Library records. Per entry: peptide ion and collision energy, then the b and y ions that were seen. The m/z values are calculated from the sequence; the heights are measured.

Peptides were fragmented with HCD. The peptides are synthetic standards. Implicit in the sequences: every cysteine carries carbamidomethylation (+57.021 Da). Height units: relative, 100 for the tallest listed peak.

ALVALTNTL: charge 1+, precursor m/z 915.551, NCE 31
185.128:37 b2
233.150:6 y2
284.197:100 b3
355.234:99 b4
448.240:7 y4
468.318:24 b5
561.324:6 y5
569.366:14 b6
784.456:9 b8

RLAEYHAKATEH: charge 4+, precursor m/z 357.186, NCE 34
156.077:100 y1
265.137:4 y7+++
270.192:54 b2
285.119:10 y2
293.153:2 y5++
319.491:1 y8+++
328.672:4 y6++
341.230:40 b3
385.701:6 b6++
386.167:11 y3
397.201:17 y7++
457.204:11 y4
470.272:25 b4
478.733:2 y8++
585.299:5 y5
633.336:8 b5
656.336:7 y6

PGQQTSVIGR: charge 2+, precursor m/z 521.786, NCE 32
155.081:18 b2
175.119:13 y1
232.140:29 y2
283.140:44 b3
345.224:25 y3
411.199:16 b4
444.293:13 y4
444.749:2 y8++
512.246:4 b5
531.325:45 y5
599.278:2 b6
632.373:76 y6
698.347:2 b7
760.431:67 y7
811.431:4 b8
868.452:4 b9
888.490:21 y8
945.511:100 y9

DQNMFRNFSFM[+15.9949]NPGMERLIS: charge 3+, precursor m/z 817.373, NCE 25
106.050:12 y1
219.134:22 y2
244.093:51 b2
358.136:24 b3
451.742:82 y8++
488.319:11 y4
489.176:13 b4
508.763:15 y9++
527.232:15 b8++
570.748:23 b9++
582.281:20 y10++
617.362:23 y5
644.282:34 b10++
655.815:16 y11++
717.800:23 b11++
748.402:16 y6
774.822:16 b12++
792.346:10 b6
805.424:27 y7
902.476:100 y8
906.389:12 b7
981.472:34 y16++
1016.519:39 y9
1053.457:19 b8
1059.951:12 b17++
1104.013:30 y18++
1116.493:74 b18++
1140.489:35 b9
1163.555:25 y10
1173.035:10 b19++
1287.557:30 b10

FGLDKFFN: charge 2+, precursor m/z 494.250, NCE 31
133.061:100 y1
205.097:87 b2
280.129:20 y2
318.181:8 b3
392.205:9 y6++
427.198:9 y3
433.208:15 b4
555.293:32 y4
561.303:71 b5
670.320:78 y5
708.372:76 b6
783.404:45 y6
840.425:98 y7
855.440:21 b7

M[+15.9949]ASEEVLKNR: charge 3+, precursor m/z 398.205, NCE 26
175.119:17 y1
209.132:6 y3++
219.080:10 b2
265.674:20 y4++
289.162:15 y2
315.208:23 y5++
379.730:20 y6++
417.257:31 y3
444.251:13 y7++
487.767:100 y8++
523.285:53 y9++
530.341:26 y4
629.409:8 y5
758.452:8 y6

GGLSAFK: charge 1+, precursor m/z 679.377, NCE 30
147.113:18 y1
228.134:4 b3
294.181:100 y2
315.166:4 b4
365.218:47 y3
386.203:49 b5
452.250:50 y4
533.272:34 b6
565.334:13 y5

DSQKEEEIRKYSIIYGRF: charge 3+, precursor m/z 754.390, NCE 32
166.086:13 y1
203.066:12 b2
331.125:8 b3
379.209:4 y3
542.272:15 y4
558.270:4 b9++
588.262:11 b5
622.318:6 b10++
651.870:6 y10++
655.356:23 y5
703.849:9 b11++
708.411:60 y11++
768.440:7 y6
772.933:20 y12++
837.454:55 y13++
846.348:6 b7
855.472:21 y7
860.449:5 b14++
901.975:100 y14++
966.023:82 y15++
1018.536:8 y8
1030.052:8 y16++

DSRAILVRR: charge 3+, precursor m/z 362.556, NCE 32
175.119:88 y1
203.066:4 b2
215.648:8 y3++
272.190:19 y4++
328.732:19 y5++
359.167:19 b3
364.250:100 y6++
430.204:42 b4
430.288:12 y3
456.275:12 b8++
543.289:42 b5
543.373:8 y4
656.373:12 b6
755.441:4 b7

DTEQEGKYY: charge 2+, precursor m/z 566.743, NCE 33
182.081:100 y1
217.082:60 b2
345.145:67 y2
346.124:14 b3
394.185:5 y6++
473.239:20 y3
474.183:17 b4
530.261:64 y4
603.226:20 b5
659.304:47 y5
787.362:26 y6
788.342:12 b7
916.405:34 y7
951.405:31 b8

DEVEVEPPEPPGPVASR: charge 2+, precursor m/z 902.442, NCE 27
175.119:1 y1
245.077:13 b2
262.151:1 y2
333.188:2 y3
344.145:15 b3
390.722:5 y8++
473.188:29 b4
503.769:2 y10++
552.296:100 y11++
572.256:16 b5
701.299:11 b6
780.436:31 y8
1006.532:8 y10
1024.447:2 b9
1103.584:81 y11
1232.627:14 y12
1331.695:3 y13